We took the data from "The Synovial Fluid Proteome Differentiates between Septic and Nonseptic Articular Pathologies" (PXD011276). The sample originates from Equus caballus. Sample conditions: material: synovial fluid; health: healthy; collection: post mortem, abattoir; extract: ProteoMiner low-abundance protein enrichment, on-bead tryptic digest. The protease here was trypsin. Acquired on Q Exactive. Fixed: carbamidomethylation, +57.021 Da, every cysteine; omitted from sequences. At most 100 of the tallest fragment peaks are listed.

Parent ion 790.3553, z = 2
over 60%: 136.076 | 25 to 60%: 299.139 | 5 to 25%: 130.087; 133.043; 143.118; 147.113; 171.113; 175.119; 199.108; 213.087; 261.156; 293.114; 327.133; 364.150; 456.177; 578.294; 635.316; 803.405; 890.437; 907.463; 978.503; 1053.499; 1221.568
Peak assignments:
147.11: y1 +K
261.16: y3 +GG
578.29: y6 +PGY
635.32: y7 +G
803.41: y9 +PA
890.44: y10 +S
1053.50: y11 +Y
327.13: b2 +YY
456.18: b3 +E
130.09: y1-NH3
299.14: a2
293.11: internal YE
364.15: internal YEA
136.08: imm Y
Best candidate: YYEAYSPAGPGYGGK 99%
Elemental formula: C74H98N16O23 | Calculated mass: 1578.6991 Da | Error: -1.9 ppm | Matched intensity: 71% | Species: Equus caballus | Neutral mass: 1578.696 Da | Order taken from the database: P7-A8, P10-Y12